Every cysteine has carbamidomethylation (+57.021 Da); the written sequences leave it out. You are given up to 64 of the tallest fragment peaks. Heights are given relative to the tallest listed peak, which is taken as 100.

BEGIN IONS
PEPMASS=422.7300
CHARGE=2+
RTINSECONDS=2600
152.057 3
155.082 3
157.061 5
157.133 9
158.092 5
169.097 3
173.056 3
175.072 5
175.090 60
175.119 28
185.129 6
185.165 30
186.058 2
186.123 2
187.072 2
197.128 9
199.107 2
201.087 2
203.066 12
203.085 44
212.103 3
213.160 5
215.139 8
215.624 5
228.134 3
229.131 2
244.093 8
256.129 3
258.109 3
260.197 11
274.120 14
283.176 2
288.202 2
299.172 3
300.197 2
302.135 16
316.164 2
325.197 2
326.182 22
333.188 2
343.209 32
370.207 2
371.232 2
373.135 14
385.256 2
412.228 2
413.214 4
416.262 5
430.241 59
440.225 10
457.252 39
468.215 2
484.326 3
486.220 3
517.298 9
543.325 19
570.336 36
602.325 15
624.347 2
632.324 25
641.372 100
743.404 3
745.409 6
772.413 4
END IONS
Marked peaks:
- AL-CO internal, 157.13
- y1-NH3, 158.09
- PA internal, 169.10
- a2, 175.09
- y1, 175.12
- AL internal, 185.13
- b2, 203.09
- NP internal, 212.10
- LN internal, 228.13
- y4++, 229.13
- b3, 274.12
- ALN internal, 299.17
- y3-H2O, 325.20
- y3-NH3, 326.18
- y3, 343.21
- y4-NH3, 440.23
- y4, 457.25
- y5, 570.34
- y6-NH3, 624.35
- y6, 641.37
- y7, 772.41
Best candidate: AMALNPAR with an M+1 precursor [0.90]
Elemental formula: C35H62N12O10S
Monoisotopic mass: 842.4433 Da
Explained intensity: 57%
Cleavages seen: 6 of 7
Observed mass: 843.445 Da (M+1 peak)
Order taken from the database: P6-A7
Probably co-isolated: SDVLPTGR (2+, m/z 422.73): b2 203.07, b3 302.14, y3 333.19, y4 430.24, y5 543.33

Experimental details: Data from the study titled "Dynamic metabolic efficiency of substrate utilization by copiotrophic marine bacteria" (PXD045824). Organisms in this study: Alteromonas macleodii and Ruegeria pomeroyi DSS-3. The sample: strain: DSS-3; material: cells; medium: glucose + acetate. The proteins were cleaved with trypsin. The measurements were made on Orbitrap Fusion.